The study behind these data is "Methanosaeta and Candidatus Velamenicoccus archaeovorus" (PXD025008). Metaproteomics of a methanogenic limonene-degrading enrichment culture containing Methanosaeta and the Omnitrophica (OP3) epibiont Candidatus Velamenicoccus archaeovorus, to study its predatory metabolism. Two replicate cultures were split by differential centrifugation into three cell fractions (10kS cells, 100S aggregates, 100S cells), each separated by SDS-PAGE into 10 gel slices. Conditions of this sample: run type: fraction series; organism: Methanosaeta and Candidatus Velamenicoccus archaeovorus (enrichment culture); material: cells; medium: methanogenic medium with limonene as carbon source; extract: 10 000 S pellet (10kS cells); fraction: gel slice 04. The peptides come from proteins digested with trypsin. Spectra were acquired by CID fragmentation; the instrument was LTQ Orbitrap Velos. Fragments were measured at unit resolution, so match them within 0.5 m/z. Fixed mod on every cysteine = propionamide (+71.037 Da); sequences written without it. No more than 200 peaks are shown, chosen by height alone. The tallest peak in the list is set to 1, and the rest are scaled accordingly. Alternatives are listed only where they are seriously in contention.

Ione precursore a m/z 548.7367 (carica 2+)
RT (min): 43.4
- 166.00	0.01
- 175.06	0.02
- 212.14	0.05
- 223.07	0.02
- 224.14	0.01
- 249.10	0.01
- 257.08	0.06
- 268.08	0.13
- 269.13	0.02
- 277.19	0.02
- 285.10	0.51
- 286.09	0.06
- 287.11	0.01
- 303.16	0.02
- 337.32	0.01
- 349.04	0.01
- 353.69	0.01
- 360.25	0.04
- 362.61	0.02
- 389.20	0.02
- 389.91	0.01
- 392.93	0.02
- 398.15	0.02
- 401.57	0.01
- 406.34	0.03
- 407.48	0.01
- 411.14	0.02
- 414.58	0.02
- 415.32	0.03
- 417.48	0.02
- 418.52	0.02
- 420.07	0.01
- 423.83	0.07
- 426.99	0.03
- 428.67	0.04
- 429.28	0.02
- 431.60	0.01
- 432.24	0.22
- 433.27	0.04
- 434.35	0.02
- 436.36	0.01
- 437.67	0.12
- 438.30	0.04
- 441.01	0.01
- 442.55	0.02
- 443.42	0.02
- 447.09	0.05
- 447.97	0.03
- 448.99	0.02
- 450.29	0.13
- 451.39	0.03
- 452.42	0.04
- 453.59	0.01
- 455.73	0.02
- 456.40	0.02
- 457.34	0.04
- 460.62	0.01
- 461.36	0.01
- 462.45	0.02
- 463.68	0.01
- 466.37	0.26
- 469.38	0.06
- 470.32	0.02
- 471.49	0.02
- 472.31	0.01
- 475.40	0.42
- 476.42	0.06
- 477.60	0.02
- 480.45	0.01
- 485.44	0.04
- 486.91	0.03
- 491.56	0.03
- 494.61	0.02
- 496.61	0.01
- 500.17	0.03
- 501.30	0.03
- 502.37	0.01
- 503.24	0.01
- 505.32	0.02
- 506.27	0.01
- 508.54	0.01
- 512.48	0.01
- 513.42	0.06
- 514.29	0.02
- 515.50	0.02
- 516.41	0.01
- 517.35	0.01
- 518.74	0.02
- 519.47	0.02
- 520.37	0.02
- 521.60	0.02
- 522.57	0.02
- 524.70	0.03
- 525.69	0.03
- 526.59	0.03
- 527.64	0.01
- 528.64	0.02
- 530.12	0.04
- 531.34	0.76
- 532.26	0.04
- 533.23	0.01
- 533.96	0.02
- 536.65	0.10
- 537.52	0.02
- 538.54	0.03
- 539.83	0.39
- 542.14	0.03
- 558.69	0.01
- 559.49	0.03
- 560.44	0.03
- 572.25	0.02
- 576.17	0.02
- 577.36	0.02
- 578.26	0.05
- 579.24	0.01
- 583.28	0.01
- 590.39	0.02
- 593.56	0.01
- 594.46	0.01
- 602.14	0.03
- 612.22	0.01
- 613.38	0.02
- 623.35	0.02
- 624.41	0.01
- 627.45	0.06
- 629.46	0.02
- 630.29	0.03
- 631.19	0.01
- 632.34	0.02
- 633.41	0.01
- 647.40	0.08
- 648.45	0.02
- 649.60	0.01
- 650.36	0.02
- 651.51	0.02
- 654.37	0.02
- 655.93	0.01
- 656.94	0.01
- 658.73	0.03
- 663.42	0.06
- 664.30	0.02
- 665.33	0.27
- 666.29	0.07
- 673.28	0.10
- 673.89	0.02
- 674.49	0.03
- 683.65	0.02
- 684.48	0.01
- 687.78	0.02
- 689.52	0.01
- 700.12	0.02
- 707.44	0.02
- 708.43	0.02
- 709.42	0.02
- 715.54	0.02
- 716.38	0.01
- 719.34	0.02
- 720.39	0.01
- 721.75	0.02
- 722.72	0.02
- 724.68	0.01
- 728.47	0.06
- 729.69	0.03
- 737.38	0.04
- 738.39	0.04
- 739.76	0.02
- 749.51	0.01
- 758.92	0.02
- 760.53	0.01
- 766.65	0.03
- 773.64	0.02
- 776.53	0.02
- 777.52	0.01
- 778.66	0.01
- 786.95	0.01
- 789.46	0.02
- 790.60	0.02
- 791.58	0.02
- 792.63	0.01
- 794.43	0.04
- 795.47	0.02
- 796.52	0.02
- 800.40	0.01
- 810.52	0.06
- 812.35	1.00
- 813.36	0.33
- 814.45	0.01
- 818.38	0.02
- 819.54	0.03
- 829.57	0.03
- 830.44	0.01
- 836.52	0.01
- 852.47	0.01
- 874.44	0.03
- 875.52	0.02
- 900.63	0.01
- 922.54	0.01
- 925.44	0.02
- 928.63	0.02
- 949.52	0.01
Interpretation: FHFSMSHGF
Probability correct: 99%
Mods: none
Precursor mass error: -0.7 ppm
Intensity explained: 47%
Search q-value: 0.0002
Precursor neutral mass: 1095.459 Da
Matched peaks: y7 (812.35), b2 (285.10), y8^2 (475.40), precursor-H2O^2 (539.83), y7 isotope (813.36), y6 (665.33), b8^2 or y8-H2O^2 (466.37), b3 (432.24), b2-NH3 (268.08), b7^2 (437.67), y6-H2O (647.40), y6 isotope (666.29), a2 (257.08), y5 (578.26), b6 (737.38), b3 isotope (433.27), y3 (360.25), b7 (874.44), b4-H2O (501.30), b5 (650.36), b6-H2O (719.34), b5-H2O (632.34), y6-H2O isotope (648.45), b7 isotope (875.52), b6-H2O isotope (720.39), y5 isotope (579.24)